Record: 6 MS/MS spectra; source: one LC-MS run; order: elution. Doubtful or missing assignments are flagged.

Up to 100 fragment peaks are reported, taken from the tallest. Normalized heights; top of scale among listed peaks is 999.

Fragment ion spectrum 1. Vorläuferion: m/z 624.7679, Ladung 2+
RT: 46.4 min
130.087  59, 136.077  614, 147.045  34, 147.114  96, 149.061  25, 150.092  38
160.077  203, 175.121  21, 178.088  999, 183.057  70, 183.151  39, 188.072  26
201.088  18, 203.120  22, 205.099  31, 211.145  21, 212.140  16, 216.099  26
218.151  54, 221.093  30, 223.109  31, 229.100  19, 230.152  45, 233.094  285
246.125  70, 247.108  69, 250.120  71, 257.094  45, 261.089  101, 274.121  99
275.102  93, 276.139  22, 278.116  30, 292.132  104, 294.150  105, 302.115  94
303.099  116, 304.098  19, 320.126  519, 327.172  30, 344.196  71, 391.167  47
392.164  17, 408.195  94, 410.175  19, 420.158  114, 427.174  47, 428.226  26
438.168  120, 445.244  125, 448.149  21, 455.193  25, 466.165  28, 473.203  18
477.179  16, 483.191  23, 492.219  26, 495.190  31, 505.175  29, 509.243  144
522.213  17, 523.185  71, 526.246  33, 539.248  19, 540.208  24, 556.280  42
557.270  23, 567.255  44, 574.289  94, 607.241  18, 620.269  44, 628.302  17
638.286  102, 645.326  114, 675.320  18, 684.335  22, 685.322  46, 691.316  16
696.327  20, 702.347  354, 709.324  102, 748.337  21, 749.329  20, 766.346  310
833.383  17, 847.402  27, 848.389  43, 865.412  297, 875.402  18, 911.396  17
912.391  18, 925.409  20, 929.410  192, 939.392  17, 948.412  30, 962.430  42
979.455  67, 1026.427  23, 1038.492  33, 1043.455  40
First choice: (+42.01)-YNYGAETNM(+15.99)K
Match probability: 75%
Marked peaks: 130.087: y1-NH3 | 136.077: Imm-Y | 147.114: y1 | 178.088: a1 | 201.088: internal AE | 216.099: internal TN | 221.093: internal YG | 230.152: y2-CH4SO | 250.120: internal NY-CO | 276.139: y2-H2O | 278.116: internal NY | 292.132: a2 | 294.150: y2 | 302.115: b2-H2O | 303.099: b2-NH3 | 320.126: b2 | 344.196: y3-CH4SO | 391.167: y3-NH3 | 408.195: y3 | 445.244: y4-CH4SO | 455.193: a3 | 466.165: b3-NH3 | 483.191: b3 | 492.219: y4-NH3 | 509.243: y4 | 523.185: b4-NH3 | 540.208: b4 | 574.289: y5-CH4SO | 620.269: y5-H2O | 638.286: y5 | 645.326: y6-CH4SO | 691.316: y6-H2O | 702.347: y7-CH4SO | 709.324: y6 | 748.337: y7-H2O | 766.346: y7 | 865.412: y8-CH4SO | 911.396: y8-H2O | 912.391: y8-NH3 | 929.410: y8 | 979.455: y9-CH4SO | 1026.427: y9-NH3 | 1043.455: y9

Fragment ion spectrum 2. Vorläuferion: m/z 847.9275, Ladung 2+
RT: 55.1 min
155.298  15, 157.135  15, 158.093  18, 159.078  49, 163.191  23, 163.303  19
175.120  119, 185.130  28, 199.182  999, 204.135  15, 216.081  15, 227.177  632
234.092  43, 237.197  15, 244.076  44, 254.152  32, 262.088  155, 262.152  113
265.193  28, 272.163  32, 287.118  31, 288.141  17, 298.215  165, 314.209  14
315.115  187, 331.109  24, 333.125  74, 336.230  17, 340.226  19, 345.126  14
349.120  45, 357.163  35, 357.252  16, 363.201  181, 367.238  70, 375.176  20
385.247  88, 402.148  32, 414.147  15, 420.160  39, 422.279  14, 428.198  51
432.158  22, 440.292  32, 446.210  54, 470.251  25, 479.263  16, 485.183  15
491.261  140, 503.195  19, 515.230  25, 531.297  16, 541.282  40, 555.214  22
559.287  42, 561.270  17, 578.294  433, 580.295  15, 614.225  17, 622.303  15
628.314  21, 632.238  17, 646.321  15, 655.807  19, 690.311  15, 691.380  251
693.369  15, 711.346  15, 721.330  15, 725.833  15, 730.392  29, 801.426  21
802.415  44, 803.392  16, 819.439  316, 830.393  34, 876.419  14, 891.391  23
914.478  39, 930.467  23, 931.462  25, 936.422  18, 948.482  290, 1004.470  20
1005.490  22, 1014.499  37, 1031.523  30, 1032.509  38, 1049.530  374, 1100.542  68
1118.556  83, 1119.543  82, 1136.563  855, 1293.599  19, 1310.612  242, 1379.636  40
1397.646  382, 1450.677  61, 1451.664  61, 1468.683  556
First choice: not identified

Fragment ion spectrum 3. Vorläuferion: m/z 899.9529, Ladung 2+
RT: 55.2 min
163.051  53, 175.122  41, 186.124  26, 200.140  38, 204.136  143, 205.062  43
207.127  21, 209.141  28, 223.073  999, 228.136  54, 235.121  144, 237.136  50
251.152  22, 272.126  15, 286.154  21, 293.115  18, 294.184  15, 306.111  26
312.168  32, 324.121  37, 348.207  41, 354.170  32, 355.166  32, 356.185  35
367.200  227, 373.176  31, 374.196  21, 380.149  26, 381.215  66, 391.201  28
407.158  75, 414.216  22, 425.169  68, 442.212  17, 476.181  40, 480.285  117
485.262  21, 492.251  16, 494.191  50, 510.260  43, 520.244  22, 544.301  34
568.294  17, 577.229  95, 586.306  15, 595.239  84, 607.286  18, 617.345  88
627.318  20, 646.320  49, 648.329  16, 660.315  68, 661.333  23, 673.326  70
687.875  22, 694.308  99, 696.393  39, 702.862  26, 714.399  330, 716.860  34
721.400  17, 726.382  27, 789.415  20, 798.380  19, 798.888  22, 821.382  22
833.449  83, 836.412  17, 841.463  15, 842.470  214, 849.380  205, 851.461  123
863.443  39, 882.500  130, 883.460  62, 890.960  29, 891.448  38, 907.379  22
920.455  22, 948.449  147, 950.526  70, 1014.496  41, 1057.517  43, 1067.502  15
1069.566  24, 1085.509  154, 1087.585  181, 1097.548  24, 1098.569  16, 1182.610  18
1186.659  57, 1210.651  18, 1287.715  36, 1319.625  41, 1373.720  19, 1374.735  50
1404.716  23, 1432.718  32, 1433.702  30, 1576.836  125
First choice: AETTSTVHVHPHLYGK and a sodium ion in place of a proton (+21.982 Da), position not fixed by the fragments
Match probability: 90%
Marked peaks: 186.124: y2-H2O | 204.136: y2 | 205.062: b2-H2O | 207.127: internal HP-CO | 209.141: internal VH-CO | 223.073: b2 | 235.121: internal HP | 237.136: internal VH | 251.152: internal HL | 306.111: b3-H2O | 324.121: b3 | 348.207: internal PHL | 367.200: y3 | 374.196: internal HVH | 407.158: b4-H2O | 414.216: internal HLY | 425.169: b4 | 480.285: y4 | 494.191: b5-H2O | 544.301: y9++ | 568.294: internal PHLYG | 595.239: b6-H2O | 617.345: y5 | 660.315: b12++ | 687.875: y12++ | 694.308: b7-H2O | 714.399: y6 | 716.860: b13++ | 798.380: b14++ | 798.888: b14++ isotope | 821.382: a8 | 849.380: b8 | 851.461: y7 | 890.960: precursor-H2O++ | 891.448: precursor-NH3++ | 920.455: a9 | 948.449: b9 | 950.526: y8 | 1057.517: a10 | 1067.502: b10-H2O | 1085.509: b10 | 1087.585: y9 | 1186.659: y10 | 1287.715: y11 | 1319.625: b12 | 1374.735: y12 | 1404.716: a13 | 1432.718: b13 | 1576.836: y14

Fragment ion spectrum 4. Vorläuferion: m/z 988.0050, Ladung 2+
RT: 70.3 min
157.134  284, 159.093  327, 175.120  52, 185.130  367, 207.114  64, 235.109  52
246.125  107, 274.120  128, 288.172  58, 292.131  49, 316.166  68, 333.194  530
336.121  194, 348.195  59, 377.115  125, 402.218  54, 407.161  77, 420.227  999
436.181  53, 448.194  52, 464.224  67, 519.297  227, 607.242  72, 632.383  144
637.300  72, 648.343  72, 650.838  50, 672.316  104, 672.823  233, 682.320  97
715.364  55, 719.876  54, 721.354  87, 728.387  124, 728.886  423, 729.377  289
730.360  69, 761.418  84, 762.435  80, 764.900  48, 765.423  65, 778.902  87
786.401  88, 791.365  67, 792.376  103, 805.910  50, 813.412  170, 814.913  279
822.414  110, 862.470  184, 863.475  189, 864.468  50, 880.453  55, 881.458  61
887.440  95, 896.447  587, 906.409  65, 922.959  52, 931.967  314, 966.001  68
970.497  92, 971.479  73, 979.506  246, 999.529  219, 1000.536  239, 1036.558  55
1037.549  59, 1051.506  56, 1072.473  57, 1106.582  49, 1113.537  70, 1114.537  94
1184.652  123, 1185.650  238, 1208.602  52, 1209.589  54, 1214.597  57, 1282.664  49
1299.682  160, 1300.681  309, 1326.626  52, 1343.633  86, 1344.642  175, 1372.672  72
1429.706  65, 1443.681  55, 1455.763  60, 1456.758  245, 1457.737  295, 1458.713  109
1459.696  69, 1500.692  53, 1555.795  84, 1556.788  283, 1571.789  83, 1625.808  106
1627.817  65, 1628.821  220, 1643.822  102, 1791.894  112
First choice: IAYGDGVDK(+57.02)HTELVSWK
Match probability: 75%
Marked peaks: 157.134: a2 | 159.093: Imm-W | 185.130: b2 | 292.131: internal AYG | 316.166: y2-NH3 | 333.194: y2 | 336.121: internal YGD | 348.195: b3 | 402.218: y3-H2O | 407.161: internal AYGD | 420.227: y3 | 519.297: y4 | 632.383: y5 | 672.316: b12++ | 719.876: y12-NH3++ | 728.387: y12++ | 761.418: y6 | 791.365: b8 | 805.910: y14-NH3++ | 813.412: b15-NH3++ | 862.470: y7 | 863.475: y7 isotope | 887.440: y15-NH3++ | 922.959: y16-NH3++ | 979.506: precursor-NH3++ | 999.529: y8 | 1000.536: y8 isotope | 1113.537: b10 | 1114.537: b10 isotope | 1184.652: y9 | 1214.597: b11 | 1282.664: y10-NH3 | 1299.682: y10 | 1326.626: b12-NH3 | 1343.633: b12 | 1455.763: y12 | 1555.795: b14 | 1625.808: b15-NH3 | 1627.817: y14

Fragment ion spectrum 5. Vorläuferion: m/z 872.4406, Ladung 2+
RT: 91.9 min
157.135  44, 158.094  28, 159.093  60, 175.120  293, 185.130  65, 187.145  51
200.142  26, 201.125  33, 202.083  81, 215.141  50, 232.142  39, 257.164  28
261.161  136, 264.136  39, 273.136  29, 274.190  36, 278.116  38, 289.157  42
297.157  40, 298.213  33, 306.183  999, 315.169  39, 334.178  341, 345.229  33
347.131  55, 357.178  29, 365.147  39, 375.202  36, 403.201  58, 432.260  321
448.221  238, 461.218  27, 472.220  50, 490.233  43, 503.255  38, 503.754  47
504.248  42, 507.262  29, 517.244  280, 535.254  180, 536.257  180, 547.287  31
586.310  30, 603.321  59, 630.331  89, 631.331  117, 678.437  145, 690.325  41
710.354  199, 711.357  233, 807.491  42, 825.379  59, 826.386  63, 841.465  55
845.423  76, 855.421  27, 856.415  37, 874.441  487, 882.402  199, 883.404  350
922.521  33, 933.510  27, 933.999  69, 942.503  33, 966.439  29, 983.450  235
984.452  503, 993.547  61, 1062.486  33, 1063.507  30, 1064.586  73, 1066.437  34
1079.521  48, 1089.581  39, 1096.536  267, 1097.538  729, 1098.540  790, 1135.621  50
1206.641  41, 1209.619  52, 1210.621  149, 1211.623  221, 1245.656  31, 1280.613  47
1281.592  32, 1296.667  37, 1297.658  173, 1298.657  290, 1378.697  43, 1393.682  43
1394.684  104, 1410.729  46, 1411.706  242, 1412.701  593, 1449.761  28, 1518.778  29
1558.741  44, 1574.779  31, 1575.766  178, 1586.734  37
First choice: (+57.02)-LYNSILTGDYDSAVR
Match probability: 75%
Marked peaks: 158.094: y1-NH3 | 175.120: y1 | 257.164: y2-NH3 | 274.190: y2 | 297.157: internal NSI-H2O | 306.183: a2 | 315.169: internal NSI | 334.178: b2 | 345.229: y3 | 365.147: internal YNS | 432.260: y4 | 448.221: b3 | 507.262: a4 | 517.244: b4-H2O | 535.254: b4 | 547.287: y5 | 630.331: b5-H2O | 710.354: y6 | 825.379: y7 | 826.386: y7 isotope | 882.402: y8 | 983.450: y9 | 1096.536: y10 | 1209.619: y11 | 1393.682: y13-NH3

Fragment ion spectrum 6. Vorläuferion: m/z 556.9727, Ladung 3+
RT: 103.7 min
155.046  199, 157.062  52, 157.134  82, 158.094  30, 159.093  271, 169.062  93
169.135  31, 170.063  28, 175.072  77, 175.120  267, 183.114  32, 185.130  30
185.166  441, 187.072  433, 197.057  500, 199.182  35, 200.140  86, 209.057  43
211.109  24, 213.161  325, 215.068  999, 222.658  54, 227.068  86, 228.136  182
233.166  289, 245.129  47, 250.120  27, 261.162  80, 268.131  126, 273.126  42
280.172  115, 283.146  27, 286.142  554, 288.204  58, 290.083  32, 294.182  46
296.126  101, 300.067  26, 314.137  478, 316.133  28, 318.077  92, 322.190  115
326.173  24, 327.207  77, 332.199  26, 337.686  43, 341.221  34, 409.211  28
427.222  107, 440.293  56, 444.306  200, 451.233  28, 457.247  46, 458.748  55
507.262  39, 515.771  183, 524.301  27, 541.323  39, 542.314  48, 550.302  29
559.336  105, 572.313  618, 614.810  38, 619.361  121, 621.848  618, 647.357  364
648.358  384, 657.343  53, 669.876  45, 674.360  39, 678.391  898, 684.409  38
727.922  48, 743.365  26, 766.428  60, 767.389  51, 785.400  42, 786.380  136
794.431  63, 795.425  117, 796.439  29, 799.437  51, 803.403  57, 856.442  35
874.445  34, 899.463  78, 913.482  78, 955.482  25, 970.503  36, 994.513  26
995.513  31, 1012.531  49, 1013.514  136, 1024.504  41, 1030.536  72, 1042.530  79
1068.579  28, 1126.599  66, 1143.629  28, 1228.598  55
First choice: (+42.01)-DGVLVINIEDDRIR
Match probability: 80%
Marked peaks: 158.094: y1-NH3 | 175.120: y1 | 185.166: internal VL-CO | 187.072: a2 | 197.057: b2-H2O | 200.140: internal IN-CO | 213.161: internal VL | 215.068: b2 | 222.658: y3++ | 228.136: internal IN | 280.172: y4++ | 286.142: a3 | 288.204: y2 | 296.126: b3-H2O | 314.137: b3 | 327.207: internal VIN | 337.686: y5++ | 341.221: internal INI | 409.211: b4-H2O | 427.222: b4 | 440.293: internal LVIN | 444.306: y3 | 458.748: y7++ | 507.262: y8-NH3++ | 515.771: y8++ | 541.323: y4-H2O | 542.314: y4-NH3 | 559.336: y4 | 572.313: y9++ | 621.848: y10++ | 657.343: y5-NH3 | 669.876: y11-NH3++ | 674.360: y5 | 678.391: y11++ | 727.922: y12++ | 785.400: y6-H2O | 786.380: y6-NH3 | 803.403: y6 | 899.463: y7-NH3 | 1012.531: y8-H2O | 1013.514: y8-NH3 | 1030.536: y8 | 1126.599: y9-NH3 | 1143.629: y9

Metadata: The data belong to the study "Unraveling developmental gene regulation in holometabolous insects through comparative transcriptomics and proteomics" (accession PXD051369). The sample was taken from Bombyx mori. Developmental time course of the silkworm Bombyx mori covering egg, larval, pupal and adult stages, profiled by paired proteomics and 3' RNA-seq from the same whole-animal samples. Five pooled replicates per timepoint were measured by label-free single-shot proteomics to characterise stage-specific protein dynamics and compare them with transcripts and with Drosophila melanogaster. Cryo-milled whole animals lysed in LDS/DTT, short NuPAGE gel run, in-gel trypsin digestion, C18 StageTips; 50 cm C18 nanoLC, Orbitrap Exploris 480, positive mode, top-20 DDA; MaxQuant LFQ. Conditions of this sample: material: whole animal; time: egg, freshly laid (white); stage: egg. Protease: trypsin. Acquired on Orbitrap Exploris 480 with HCD.